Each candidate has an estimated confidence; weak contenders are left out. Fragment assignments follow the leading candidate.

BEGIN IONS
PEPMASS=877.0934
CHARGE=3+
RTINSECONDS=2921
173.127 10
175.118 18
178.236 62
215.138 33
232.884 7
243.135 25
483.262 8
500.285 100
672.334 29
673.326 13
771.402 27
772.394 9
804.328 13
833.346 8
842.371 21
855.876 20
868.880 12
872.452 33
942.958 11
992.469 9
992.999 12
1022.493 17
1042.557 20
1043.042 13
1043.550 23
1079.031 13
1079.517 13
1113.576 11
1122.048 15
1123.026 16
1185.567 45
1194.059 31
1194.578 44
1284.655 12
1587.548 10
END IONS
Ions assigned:
175.118,y1 +R
500.285,y4 +PVE
672.334,y6 +GD
771.402,y7 +V
872.452,y8 +T
1042.557,y10 +GL
942.958,y17^2
1122.048,y21^2
243.135,b2 +LE
483.262,y4-NH3
1185.567,y23-NH3^2
215.138,a2
Putative peptide: LEGSSATVQVYEETAGLTVGDPVER and a sodium ion in place of a proton (+21.982 Da), position not fixed by the fragments
Match confidence: 40%
Other possibilities: something else, 60%
Precursor neutral mass: 2628.258 Da

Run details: Sample origin: Pyropia haitanensis. The sample: material: thalli; treatment: desiccation to 5% relative water content. The digest was prepared with trypsin. Setup: Orbitrap Fusion Lumos, HCD.